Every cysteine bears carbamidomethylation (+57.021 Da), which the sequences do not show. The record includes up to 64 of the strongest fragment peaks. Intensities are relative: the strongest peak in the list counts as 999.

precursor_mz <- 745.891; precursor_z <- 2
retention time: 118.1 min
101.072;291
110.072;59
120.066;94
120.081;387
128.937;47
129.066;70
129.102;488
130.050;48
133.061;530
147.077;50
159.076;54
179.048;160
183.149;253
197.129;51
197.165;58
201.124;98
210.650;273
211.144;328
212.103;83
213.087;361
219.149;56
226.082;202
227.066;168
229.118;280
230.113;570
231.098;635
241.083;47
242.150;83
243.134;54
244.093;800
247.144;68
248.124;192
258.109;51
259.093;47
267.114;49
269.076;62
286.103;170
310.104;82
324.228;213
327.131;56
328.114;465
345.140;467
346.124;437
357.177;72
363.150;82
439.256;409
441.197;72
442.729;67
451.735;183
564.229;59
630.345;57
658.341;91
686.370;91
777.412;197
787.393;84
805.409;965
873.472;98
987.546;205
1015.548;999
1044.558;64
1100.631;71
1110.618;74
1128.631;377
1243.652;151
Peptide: KLGTEEFPLIDQT
Match probability: 0.99
Molecular formula: C67H107N15O23; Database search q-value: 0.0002; Protein match: Synapsin-1 (SYN1, P17600); Residues: 238-250; Species: Homo sapiens; Observed mass: 1489.767 Da; Stretches of unproven order: K1-E6
Fragment annotation: 101.072 imm Q | 120.066 y1 | 120.081 imm F | 159.076 internal-GT | 183.149 internal-PL-CO | 201.124 internal-ID-CO | 211.144 internal-PL | 229.118 internal-ID | 230.113 y2-H2O | 231.098 y2-NH3 | 241.083 internal-EE-H2O | 244.093 internal-DQ | 248.124 y2 | 259.093 internal-EE | 324.228 internal-PLI | 345.140 y3-H2O | 346.124 y3-NH3 | 357.177 internal-IDQ | 363.150 y3 | 439.256 internal-PLID | 442.729 b8-H2O^2 | 451.735 b8^2 | 630.345 a6 | 658.341 b6 | 686.370 y6 | 777.412 a7 | 787.393 b7-H2O | 805.409 b7 | 987.546 a9 | 1015.548 b9 | 1100.631 a10 | 1110.618 b10-H2O | 1128.631 b10 | 1243.652 b11

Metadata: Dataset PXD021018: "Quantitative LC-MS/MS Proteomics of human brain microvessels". organism=Homo sapiens. Conditions of this sample: material: brain microvessels; extract: tryptic peptides (FASP). Proteolysis was carried out with trypsin. MS2 spectra: HCD, acquired on Q Exactive HF.